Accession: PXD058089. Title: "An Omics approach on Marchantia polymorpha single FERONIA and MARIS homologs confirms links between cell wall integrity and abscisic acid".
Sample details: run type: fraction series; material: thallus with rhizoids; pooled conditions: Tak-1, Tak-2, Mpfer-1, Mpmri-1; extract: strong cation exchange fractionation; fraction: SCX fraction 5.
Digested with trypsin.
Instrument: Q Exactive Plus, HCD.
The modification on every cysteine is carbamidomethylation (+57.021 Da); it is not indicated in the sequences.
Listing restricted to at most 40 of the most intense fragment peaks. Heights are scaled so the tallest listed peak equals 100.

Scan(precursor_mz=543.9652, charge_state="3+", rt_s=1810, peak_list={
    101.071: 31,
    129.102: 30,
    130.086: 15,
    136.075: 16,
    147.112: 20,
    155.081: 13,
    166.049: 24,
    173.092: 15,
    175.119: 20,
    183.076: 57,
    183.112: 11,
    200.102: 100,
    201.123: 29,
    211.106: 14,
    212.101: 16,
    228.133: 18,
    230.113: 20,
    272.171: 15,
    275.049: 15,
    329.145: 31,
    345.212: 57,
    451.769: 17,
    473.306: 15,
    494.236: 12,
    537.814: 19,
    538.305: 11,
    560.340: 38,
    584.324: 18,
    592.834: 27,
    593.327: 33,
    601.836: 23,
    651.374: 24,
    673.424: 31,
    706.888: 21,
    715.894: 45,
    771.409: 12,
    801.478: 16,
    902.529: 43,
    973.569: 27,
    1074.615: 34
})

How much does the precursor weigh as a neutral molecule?
Mass (neutral) 1628.874 Da, computed as (m/z − 1.00728) × 3.

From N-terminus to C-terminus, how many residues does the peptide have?
Its length is 15 residues.

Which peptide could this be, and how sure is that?
AQEVQTATQISKPTK
Reliability: secure

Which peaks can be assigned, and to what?
101.071 = Q immonium, 129.102 = y1-H2O, 130.086 = y1-NH3, 147.112 = y1, 155.081 = TA-H2O internal, 173.092 = TA internal, 183.076 = b2-NH3, 183.112 = IS-H2O internal, 200.102 = b2, 201.123 = IS internal, 212.101 = QT-H2O internal, 228.133 = VQ internal, 230.113 = QT internal, 329.145 = b3, 345.212 = y3, 451.769 = y8^2, 473.306 = y4, 537.814 = y10^2, 560.340 = y5, 592.834 = y11-H2O^2, 593.327 = y11-NH3^2, 601.836 = y11^2, 651.374 = y12^2, 673.424 = y6, 706.888 = y13-H2O^2, 715.894 = y13^2, 771.409 = y14-NH3^2, 801.478 = y7, 902.529 = y8, 973.569 = y9, 1074.615 = y10

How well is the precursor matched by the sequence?
Using the theoretical m/z of 543.9651, one obtains an error of +0.3 ppm.